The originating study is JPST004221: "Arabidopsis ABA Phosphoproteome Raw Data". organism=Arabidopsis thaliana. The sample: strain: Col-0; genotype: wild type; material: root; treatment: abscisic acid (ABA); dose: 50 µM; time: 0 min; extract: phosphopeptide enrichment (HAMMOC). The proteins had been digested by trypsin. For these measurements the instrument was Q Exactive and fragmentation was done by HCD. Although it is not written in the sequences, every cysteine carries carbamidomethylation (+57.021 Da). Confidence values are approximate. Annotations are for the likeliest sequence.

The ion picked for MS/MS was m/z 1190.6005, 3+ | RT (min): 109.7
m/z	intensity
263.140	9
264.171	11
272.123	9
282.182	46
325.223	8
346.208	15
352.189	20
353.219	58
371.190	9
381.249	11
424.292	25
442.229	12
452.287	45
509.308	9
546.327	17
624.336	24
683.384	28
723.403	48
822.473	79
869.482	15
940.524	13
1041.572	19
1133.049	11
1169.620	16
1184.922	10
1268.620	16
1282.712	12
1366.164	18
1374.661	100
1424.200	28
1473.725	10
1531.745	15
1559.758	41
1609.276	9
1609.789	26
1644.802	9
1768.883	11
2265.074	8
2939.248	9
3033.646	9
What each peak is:
y4+ 346.21
y6+ +SL 546.33
y7+ +H 683.38
y9+ +SV 869.48
y10+ +A 940.52
y11+ +T 1041.57
y12+ +Q 1169.62
y13+ +L 1282.71
y17+ 1768.88
y21+ 2265.07
y21++ 1133.05
y24++ +GTI 1268.62
y26++ +PD 1374.66
y27++ +V 1424.20
y28++ +V 1473.73
y30++ +GD 1559.76
y31++ +V 1609.28
y32++ +A 1644.80
b3+ +API 282.18
b4+ +A 353.22
b5+ +V 452.29
b6+ +G 509.31
b7+ +D 624.34
b8+ +V 723.40
b9+ +V 822.47
y26-NH3++ 1366.16
b3-H2O+ 264.17
a4+ 325.22
a5+ 424.29
p-NH3+++ 1184.92
int VGD 272.12
int VGDV 371.19
int PIAV 381.25
y31++ M+1 1609.79
Possible identities:
1. APIAVGDVVPDGTISFFDENDQLQTASVHSLAAGK | 99%
Explained intensity: 92%
Bonds covered: 18 of 34
Residues whose order the peaks leave open: A1-I3, P10-D11, G12-I14, S15-D18, E19-Q22, S27-V28, S30-L31, A32-K35